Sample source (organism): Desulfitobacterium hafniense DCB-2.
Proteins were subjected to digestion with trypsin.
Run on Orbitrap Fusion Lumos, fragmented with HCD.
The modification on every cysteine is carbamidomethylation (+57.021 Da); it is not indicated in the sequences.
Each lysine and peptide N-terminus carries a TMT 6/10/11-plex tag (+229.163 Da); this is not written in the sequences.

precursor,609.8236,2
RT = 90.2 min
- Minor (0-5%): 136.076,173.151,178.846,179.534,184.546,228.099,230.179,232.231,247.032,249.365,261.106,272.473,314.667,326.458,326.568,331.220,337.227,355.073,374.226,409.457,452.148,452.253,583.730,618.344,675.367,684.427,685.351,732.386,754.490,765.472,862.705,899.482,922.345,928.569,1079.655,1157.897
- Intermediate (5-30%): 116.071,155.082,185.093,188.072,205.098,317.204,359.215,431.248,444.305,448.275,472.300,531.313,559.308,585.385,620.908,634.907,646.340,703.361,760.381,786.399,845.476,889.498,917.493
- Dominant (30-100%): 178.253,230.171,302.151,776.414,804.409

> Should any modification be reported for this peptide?
None.

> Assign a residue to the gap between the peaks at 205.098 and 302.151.
The residue matching the gap of 97.053 is proline (P), residue mass 97.053.

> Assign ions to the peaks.
205.10 (y1), 302.15 (y2), 317.20 (b1), 374.23 (b2), 431.25 (b3), 559.31 (b4), 646.34 (b5), 703.36 (b6), 804.41 (b7), 917.49 (b8), 685.35 (b6-H2O), 786.40 (b7-H2O), 899.48 (b8-H2O), 531.31 (a4), 618.34 (a5), 675.37 (a6), 776.41 (a7), 889.50 (a8), 230.17 (cleaved tag)

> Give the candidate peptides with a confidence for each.
SGGQSGTIPW
Confidence: 99%
Next best: none close

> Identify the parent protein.
CoA-binding domain protein (Dhaf_3087, B8G049), residues 161 to 170.